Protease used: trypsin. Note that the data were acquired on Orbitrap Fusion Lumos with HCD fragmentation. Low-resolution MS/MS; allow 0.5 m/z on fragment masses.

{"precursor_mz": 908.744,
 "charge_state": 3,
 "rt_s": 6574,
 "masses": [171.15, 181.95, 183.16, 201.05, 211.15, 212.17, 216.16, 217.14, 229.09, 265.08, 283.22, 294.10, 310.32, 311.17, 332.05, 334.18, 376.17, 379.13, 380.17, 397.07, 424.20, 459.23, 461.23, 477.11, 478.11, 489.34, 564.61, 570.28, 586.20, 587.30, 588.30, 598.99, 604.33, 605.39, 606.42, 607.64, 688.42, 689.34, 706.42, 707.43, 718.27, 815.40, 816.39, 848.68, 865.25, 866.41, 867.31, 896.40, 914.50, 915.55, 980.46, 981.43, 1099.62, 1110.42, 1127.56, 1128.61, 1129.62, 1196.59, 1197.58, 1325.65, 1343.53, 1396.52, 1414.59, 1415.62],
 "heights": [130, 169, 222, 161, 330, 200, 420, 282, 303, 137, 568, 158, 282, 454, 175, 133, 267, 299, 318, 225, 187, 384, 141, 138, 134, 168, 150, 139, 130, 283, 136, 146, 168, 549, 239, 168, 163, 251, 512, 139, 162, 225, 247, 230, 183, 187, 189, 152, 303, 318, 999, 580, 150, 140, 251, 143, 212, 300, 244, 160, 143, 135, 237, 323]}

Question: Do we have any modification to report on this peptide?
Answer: No, nothing to report.

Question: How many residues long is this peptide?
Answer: 23 residues in total.

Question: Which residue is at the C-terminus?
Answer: Tyrosine (Y).

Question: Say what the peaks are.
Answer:
| m/z | ion |
|---|---|
| 283.22 | y2 |
| 397.07 | y3 |
| 706.42 | y6 |
| 311.17 | b3 |
| 718.27 | b6 |
| 980.46 | b8 |
| 1127.56 | b9 |
| 1343.53 | b11 |
| 1414.59 | b12 |
| 265.08 | y2-18 |
| 379.13 | y3-18 |
| 380.17 | y3-17 |
| 688.42 | y6-18 |
| 816.39 | y7-18 |
| 294.10 | b3-17 |
| 1110.42 | b9-17 |
| 1196.59 | b10-18 or y10-17 |
| 707.43 | y6 13C |
| 981.43 | b8 13C |
| 1128.61 | b9 13C |

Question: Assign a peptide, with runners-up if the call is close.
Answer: NPVYEDFDFSEAPMFTQPLVNTY
Posterior probability: 99%

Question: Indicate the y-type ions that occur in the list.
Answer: y2, y3 and y6.

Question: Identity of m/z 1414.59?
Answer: At m/z 1414.59: b12, corresponding to the first 12 residues (NPVYEDFDFSEA), charge 1+.

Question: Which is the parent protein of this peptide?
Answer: Myosin-binding protein C, slow-type (MYBPC1, Q00872), residues 1035 to 1057.